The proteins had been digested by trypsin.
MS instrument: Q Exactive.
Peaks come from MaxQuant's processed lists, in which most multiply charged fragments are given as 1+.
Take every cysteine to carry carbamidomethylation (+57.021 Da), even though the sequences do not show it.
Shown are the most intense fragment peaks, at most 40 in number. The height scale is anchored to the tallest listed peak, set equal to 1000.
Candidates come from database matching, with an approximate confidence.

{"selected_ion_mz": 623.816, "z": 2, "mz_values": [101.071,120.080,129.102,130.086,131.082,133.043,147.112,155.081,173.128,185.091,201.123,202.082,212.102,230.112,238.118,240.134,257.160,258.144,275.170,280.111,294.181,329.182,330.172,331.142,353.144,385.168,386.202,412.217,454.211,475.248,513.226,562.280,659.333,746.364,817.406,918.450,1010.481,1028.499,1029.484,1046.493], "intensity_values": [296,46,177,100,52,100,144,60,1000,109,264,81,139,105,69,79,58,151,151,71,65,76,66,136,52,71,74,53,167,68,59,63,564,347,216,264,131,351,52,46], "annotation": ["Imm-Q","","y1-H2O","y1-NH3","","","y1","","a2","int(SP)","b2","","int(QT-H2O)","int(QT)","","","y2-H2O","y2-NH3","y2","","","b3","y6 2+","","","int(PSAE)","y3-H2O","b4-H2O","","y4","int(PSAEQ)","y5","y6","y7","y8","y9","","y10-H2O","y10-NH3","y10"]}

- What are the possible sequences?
  SIQTASPSAEQK (very high)